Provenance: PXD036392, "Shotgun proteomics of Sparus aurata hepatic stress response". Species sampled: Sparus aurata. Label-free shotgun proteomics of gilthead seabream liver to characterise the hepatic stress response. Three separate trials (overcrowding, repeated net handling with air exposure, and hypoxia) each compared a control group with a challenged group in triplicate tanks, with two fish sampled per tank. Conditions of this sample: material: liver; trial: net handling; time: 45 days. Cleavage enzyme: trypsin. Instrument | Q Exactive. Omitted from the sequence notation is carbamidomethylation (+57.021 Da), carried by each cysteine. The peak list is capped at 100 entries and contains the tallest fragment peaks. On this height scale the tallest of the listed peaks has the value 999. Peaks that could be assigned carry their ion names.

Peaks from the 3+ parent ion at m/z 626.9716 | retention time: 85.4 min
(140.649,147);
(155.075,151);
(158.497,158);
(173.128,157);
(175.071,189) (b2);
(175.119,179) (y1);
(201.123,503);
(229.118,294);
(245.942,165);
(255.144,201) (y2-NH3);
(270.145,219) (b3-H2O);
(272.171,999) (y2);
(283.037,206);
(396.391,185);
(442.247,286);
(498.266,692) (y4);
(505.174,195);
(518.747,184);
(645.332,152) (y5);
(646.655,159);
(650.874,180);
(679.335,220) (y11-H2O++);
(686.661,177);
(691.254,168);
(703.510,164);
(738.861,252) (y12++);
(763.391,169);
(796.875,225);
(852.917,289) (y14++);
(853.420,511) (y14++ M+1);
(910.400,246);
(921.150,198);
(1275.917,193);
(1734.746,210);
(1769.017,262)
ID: SSLDTDRLVSCFPEPR
Assignment confidence: 90%
Mods: only the fixed ones
Share of listed intensity explained: 44%
Protein: Protein phosphatase 1 regulatory subunit 3G (PPP1R3G, A0A671WQ35)
Residues: 106-121
Precursor neutral mass: 1877.893 Da